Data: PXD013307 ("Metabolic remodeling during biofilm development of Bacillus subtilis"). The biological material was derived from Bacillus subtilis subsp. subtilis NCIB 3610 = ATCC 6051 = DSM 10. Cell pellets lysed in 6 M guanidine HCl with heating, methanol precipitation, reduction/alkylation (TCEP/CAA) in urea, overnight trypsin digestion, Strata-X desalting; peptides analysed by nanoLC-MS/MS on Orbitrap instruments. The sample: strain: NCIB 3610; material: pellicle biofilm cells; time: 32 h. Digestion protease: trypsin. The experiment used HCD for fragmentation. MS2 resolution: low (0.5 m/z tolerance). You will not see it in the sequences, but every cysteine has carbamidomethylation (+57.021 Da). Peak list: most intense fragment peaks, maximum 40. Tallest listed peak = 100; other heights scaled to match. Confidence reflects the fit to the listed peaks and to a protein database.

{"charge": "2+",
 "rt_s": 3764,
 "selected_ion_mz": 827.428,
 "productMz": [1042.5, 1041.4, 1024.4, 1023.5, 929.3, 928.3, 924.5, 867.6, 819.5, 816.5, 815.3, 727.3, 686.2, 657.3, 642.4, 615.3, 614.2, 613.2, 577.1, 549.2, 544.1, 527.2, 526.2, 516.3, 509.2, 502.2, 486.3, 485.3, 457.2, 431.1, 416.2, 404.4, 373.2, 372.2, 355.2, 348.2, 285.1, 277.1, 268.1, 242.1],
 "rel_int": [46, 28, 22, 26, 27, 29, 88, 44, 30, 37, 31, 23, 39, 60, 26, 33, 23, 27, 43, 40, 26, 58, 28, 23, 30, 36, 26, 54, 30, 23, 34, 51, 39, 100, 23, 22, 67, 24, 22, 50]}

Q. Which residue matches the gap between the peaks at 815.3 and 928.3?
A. Gap 113.0: leucine or isoleucine (L/I), residue mass 113.1.

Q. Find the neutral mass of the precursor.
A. The m/z less the proton mass (1.00728), all multiplied by 2, is 1652.841 Da.

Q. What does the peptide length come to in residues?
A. 13 amino acid residues.

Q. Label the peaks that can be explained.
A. b2-NH3 at 242.1, b3-NH3 at 355.2, b3 at 372.2, b4 at 485.3, y4 at 549.2, b5 at 613.2, y5 at 686.2, y6 at 815.3, y7 at 928.3, y8-H2O at 1023.5, y8 at 1041.4

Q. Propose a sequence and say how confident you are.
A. [Gln->pyro-Glu]-QFLLQLIEHCQNK
Probability: 99%
Could also be: -

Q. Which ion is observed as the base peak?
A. The signal at m/z 372.2 corresponds to b3, namely the first 3 residues (QFL), charge 1+.

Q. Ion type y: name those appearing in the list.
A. y4, y5, y6, y7 and y8.